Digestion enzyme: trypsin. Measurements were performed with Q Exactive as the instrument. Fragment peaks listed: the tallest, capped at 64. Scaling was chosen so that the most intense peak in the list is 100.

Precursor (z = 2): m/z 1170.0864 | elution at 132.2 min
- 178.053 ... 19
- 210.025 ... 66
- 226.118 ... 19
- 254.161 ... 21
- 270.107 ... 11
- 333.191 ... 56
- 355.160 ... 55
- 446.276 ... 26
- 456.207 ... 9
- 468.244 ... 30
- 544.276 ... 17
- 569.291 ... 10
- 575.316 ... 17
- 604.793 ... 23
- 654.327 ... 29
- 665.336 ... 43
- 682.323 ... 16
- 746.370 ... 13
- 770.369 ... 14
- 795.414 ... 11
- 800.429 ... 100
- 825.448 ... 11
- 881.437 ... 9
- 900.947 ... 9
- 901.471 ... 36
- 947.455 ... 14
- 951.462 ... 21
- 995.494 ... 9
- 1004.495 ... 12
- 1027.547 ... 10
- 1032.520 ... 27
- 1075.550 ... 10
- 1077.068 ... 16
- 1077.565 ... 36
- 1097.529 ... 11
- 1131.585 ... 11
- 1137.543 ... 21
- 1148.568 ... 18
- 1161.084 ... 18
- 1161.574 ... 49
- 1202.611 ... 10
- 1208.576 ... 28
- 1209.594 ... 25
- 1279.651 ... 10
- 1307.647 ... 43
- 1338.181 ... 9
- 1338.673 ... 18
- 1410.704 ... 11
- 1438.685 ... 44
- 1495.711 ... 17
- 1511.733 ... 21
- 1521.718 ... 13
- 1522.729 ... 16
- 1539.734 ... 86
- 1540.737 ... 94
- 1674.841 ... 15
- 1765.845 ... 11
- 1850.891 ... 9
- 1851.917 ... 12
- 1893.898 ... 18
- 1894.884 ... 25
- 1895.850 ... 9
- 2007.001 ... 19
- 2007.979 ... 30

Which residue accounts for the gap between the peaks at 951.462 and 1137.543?
The gap amounts to 186.081; the matching residue is tryptophan (W) at residue mass 186.079.

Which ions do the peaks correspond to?
333.191: y2; 446.276: y3; 575.316: y4; 800.429: y6; 901.471: y7; 1032.520: y8; 1131.585: y9; 1202.611: y10; 1674.841: y14; 254.161: b2; 665.336: b7; 951.462: b10; 1137.543: b11; 1208.576: b12; 604.793: b12++; 1307.647: b13; 654.327: b13++; 1438.685: b14; 1539.734: b15; 770.369: b15++; 1893.898: b18; 947.455: b18++; 1521.718: b15-H2O; 1279.651: a13; 1511.733: a15; 1161.084: precursor-H2O++; 1161.574: precursor-NH3++; 226.118: PQ internal; 355.160: PQE internal; 456.207: TPQE internal; 468.244: PQEL internal; 1522.729: b15-H2O M+1; 1540.737: b15 M+1

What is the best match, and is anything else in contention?
RPPGAADNTAWAVMTPQELWK (prob. 0.99)

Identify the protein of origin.
Clustered mitochondria protein homolog (CLUH, O75153, Homo sapiens), residues 876 to 896 (shared; other genes: 1).